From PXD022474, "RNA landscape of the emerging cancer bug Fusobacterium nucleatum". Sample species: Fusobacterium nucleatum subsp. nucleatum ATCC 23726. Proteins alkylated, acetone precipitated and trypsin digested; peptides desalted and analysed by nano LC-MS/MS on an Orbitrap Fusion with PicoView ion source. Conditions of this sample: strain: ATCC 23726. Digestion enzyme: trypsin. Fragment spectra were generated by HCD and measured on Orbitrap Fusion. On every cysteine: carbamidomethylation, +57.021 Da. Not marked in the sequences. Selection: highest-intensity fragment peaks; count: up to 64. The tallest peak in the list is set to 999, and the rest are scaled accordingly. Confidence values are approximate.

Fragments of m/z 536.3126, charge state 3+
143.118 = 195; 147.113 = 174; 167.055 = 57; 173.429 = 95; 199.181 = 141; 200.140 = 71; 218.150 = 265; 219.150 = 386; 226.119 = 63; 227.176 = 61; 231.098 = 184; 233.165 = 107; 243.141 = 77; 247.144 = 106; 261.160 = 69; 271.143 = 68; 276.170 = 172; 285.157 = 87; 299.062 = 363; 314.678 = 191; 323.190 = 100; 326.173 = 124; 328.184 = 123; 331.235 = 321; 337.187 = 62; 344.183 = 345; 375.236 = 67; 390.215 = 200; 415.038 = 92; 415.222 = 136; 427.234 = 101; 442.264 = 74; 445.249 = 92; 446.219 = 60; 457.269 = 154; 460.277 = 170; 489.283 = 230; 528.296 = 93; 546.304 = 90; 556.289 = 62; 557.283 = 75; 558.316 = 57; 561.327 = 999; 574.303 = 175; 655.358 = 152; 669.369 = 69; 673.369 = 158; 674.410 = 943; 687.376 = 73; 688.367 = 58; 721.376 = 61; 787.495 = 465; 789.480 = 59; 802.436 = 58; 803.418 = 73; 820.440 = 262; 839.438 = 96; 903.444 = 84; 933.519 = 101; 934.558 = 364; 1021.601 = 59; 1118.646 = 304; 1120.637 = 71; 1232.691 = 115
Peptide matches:
1. VFKNPSFLITELAK - secure, 99%
Modified residues: none
Chemical formula: C77H123N17O20
Matched intensity: 76%
Source protein: UDP-N-acetylglucosamine 4,6-dehydratase (pseB, D5RFG3)
Organism: Fusobacterium nucleatum
Stretches of unproven order: V1-F2
Peaks accounted for:
- 561.327: y5
- 674.410: y6
- 787.495: y7
- 219.150: a2
- 934.558: y8
- 344.183: int. ITE
- 331.235: y3
- 1118.646: y10
- 218.150: y2
- 820.440: b7
- 489.283: b4
- 390.215: int. FKN
- 231.098: int. TE
- 147.113: y1
- 276.170: int. FK
- 460.277: y4
- 673.369: b6
- 457.269: int. LITE
- 655.358: b6-H2O
- 199.181: int. LI-CO
- 415.222: int. TELA
- 326.173: int. ITE-H2O
- 328.184: b6-H2O++
- 1232.691: y11
- 233.165: int. FL-CO
- 247.144: b2
- 933.519: b8
- 427.234: int. KNPS
- 445.249: int. PSFL
- 285.157: b5-NH3++
- 442.264: y4-H2O
- 803.418: b7-NH3
- 200.140: y2-H2O
- 261.160: int. FL
- 375.236: b3
- 337.187: b6++
- 227.176: int. LI
- 1021.601: y9
- 802.436: b7-H2O